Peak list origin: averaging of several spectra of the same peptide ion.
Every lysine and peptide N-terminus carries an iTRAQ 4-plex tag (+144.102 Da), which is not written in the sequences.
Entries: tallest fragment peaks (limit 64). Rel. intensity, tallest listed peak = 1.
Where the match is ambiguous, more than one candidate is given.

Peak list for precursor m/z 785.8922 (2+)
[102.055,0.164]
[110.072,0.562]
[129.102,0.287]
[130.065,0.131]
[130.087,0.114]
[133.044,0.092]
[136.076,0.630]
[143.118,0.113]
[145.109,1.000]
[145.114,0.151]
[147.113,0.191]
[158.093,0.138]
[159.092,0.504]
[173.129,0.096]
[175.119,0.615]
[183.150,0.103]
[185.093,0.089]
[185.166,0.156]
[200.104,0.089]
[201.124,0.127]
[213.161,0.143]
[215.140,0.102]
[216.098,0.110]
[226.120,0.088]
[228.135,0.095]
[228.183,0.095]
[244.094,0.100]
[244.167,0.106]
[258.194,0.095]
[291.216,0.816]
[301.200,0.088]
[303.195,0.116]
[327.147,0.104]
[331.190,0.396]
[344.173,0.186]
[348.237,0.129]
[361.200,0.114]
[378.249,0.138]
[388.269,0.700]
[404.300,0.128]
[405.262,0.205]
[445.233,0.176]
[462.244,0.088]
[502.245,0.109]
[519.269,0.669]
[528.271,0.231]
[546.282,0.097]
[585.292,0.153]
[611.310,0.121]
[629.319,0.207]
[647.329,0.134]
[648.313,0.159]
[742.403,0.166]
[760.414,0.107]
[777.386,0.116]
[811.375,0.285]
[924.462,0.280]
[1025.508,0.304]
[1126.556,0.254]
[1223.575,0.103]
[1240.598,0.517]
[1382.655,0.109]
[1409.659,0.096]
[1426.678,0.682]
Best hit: WNTTLYEGTWR (0.99)
Formula: C70[13C]3H103N18[15N]O20 | Backbone bonds with an ion: 10 of 10 | Order taken from the database: none
Marked peaks: 175.12 -> y(1); 361.20 -> y(2); 462.24 -> y(3); 519.27 -> y(4); 648.31 -> y(5); 811.38 -> y(6); 924.46 -> y(7); 1025.51 -> y(8); 1126.56 -> y(9); 1240.60 -> y(10); 331.19 -> b(1); 445.23 -> b(2); 546.28 -> b(3); 647.33 -> b(4); 760.41 -> b(5); 158.09 -> y(1)-NH3; 344.17 -> y(2)-NH3; 502.25 -> y(4)-NH3; 1223.58 -> y(10)-NH3; 528.27 -> b(3)-H2O; 629.32 -> b(4)-H2O; 742.40 -> b(5)-H2O; 303.20 -> a(1); 777.39 -> p-NH3(2+); 215.14 -> internal-TL; 216.10 -> internal-NT; 102.06 -> imm E; 136.08 -> imm Y; 159.09 -> imm W; 145.11 -> cleaved tag

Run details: Sample: Plasmodium falciparum. The technique used to fragment the peptides was HCD.